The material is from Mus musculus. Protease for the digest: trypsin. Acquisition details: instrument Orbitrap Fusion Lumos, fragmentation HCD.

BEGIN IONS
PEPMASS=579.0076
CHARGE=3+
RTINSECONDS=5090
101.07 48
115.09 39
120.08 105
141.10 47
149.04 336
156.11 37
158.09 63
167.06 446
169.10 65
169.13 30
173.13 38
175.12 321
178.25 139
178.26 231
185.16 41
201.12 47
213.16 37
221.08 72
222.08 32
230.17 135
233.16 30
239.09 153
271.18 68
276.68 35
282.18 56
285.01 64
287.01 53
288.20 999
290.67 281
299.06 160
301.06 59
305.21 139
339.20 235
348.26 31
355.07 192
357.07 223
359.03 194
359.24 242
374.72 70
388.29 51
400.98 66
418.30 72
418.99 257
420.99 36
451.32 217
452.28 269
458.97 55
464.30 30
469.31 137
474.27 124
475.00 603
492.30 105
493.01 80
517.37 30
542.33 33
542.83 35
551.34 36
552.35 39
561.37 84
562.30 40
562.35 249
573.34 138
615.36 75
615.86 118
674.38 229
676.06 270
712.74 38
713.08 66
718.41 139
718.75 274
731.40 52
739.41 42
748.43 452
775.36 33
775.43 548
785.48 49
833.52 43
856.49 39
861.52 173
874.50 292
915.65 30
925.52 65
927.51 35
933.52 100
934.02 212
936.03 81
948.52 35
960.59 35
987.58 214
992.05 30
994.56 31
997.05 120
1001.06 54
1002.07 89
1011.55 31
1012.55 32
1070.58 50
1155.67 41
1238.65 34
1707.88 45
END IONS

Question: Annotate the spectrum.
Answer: 175.12 (y(1)) | 288.20 (y(2)) | 359.24 (y(3)) | 474.27 (y(4)) | 573.34 (y(5)) | 674.38 (y(6)) | 775.43 (y(7)) | 874.50 (y(8)) | 987.58 (y(9)) | 1155.67 (y(11)) | 452.28 (b(1)) | 748.43 (b(4)) | 861.52 (b(5)) | 960.59 (b(6)) | 158.09 (y(1)-NH3) | 271.18 (y(2)-NH3) | 856.49 (y(8)-H2O) | 731.40 (b(4)-NH3) | 552.35 (a(2)) | 833.52 (a(5)) | 282.18 (internal PAL) | 101.07 (immonium Q) | 120.08 (immonium F) | 305.21 (whole tag)

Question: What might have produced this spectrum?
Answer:
- (+304.21)-FQPALVTTVDALR (prob. 99%)

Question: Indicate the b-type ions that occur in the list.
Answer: b1, b4, b5 and b6.